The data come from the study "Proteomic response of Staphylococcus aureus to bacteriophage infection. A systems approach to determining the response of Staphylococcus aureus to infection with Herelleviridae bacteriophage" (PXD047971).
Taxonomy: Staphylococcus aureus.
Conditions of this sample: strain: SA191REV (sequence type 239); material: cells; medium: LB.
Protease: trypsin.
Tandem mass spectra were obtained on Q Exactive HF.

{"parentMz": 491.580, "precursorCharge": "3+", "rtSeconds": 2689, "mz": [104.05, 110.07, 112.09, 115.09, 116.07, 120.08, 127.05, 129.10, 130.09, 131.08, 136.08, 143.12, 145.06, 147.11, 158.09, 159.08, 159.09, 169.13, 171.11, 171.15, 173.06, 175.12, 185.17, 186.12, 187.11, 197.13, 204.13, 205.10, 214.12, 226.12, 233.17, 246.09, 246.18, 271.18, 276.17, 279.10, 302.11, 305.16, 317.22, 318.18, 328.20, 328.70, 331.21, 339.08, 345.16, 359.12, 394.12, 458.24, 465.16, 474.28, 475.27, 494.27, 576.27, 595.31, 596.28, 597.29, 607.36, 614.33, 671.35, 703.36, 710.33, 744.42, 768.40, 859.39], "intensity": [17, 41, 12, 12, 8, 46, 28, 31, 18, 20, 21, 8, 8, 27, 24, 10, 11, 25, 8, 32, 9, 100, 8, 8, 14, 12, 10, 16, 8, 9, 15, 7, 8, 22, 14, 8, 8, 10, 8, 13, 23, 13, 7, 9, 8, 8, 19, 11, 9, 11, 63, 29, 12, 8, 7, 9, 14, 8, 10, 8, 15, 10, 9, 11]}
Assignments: 175.12 -> y1 +R; 276.17 -> y2 +T; 576.27 -> y5 +GNE; 859.39 -> y8 +PAD; 614.33 -> y11++ +VIR; 671.35 -> y12++ +N; 246.09 -> b2 +MN; 345.16 -> b3 +V; 458.24 -> b4 +I; 158.09 -> y1-NH3; 104.05 -> imm(M); 112.09 -> imm(R-NH3)
Top hit: MNVIRPADGNETR
Posterior probability: 99%
Modifications: none; Chemical formula: C59H101N21O21S; Monoisotopic mass: 1471.7202 Da; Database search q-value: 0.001; From protein: Transketolase (tkt, P66962); Species: Staphylococcus aureus; Precursor neutral mass: 1471.718 Da; Order taken from the database: P6-D8, G9-E11